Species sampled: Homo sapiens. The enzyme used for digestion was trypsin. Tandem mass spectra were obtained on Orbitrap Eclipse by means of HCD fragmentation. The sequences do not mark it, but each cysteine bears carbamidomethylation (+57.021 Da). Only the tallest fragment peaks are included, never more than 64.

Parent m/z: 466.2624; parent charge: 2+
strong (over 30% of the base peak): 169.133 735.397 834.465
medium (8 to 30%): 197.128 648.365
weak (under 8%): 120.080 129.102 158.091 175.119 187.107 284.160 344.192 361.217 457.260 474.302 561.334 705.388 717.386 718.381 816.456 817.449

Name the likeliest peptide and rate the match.
PVSSSLSVR
Probability: 99%

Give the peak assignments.
158.091 [y1-NH3], 169.133 [a2], 175.119 [y1], 187.107 [int. VS], 197.128 [b2], 284.160 [b3], 344.192 [y3-NH3], 361.217 [y3], 457.260 [parent-H2O++], 474.302 [y4], 561.334 [y5], 648.365 [y6], 717.386 [y7-H2O], 735.397 [y7], 816.456 [y8-H2O], 834.465 [y8]

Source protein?
Neurofilament light polypeptide (NEFL, P07196), residues 46 to 54.

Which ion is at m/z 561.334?
You are looking at y5 at m/z 561.334, which corresponds to the last 5 residues (SLSVR), charge 1+.

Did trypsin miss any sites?
No.